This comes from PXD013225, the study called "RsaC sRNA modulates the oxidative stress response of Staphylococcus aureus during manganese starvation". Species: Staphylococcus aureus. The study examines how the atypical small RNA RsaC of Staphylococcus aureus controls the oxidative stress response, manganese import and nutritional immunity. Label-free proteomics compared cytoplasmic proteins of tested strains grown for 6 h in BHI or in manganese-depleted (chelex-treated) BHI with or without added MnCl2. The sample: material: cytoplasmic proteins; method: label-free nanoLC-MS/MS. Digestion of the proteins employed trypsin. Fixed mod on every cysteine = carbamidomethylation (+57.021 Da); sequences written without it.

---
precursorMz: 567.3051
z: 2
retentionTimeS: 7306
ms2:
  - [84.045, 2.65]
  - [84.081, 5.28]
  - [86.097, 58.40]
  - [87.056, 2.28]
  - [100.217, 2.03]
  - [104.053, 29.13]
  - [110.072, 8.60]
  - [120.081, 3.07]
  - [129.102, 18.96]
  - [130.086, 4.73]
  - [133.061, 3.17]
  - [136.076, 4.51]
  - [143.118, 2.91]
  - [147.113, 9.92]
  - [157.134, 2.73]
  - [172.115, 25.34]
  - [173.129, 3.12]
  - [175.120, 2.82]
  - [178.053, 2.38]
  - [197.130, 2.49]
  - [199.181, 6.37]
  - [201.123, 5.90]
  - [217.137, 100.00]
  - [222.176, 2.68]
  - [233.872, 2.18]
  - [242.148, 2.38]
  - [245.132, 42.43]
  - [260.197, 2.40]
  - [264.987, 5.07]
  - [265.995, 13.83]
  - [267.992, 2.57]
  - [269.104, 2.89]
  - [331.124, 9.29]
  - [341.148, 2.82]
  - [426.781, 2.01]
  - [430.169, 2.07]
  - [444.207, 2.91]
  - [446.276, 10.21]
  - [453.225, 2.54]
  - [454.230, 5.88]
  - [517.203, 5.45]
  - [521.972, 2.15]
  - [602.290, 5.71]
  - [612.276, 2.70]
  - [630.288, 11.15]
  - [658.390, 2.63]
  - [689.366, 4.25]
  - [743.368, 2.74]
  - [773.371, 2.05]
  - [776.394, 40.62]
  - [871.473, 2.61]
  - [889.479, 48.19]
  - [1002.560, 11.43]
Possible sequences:
1) MLISNEWLK 99%
Modified residues: none
Bond coverage: 7 of 8
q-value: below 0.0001
Observed mass: 1132.596 Da
Peak identities: a2 = 217.137 | L/I immonium = 86.097 | y7 = 889.479 | b2 = 245.132 | y6 = 776.394 | M immonium = 104.053 | y1-H2O = 129.102 | y8 = 1002.560 | y3 = 446.276 | y1 = 147.113 | SNE internal = 331.124 | IS internal = 201.123 | SNEW internal = 517.203 | K-NH3 immonium = 84.081 | y1-NH3 = 130.086 | y5 = 689.366 | IS-CO internal = 173.129 | ISNE internal = 444.207 | E-H2O immonium = 84.045 | y7-H2O = 871.473 | y2 = 260.197 | N immonium = 87.056